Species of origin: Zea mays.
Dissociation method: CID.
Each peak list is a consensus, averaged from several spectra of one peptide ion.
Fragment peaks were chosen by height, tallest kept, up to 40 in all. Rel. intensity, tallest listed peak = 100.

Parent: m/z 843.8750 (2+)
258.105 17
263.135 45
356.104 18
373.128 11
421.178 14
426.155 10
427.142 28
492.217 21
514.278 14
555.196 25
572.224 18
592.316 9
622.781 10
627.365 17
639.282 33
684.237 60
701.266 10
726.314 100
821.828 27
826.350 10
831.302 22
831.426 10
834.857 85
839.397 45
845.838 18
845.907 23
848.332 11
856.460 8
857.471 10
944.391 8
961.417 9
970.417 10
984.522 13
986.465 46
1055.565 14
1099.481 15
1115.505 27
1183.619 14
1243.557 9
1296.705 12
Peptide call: QEDAQEFLSFAMDR
Reliability: secure
Chemical formula: C72H107N19O26S; Monoisotopic mass: 1685.7355 Da
Matched peaks:
mz,ion
726.31,y6
834.86,parent-H2O^2+
684.24,b6-NH3
986.47,y8
839.40,y7
639.28,y5
427.14,b4-NH3
1115.51,y9
555.20,b5-NH3
831.30,b7-NH3
492.22,y4
572.22,b5
356.10,b3-NH3
258.11,b2
421.18,y3
848.33,b7
373.13,b3
426.16,b4-H2O
701.27,b6
961.42,b8
1243.56,y10
944.39,b8-NH3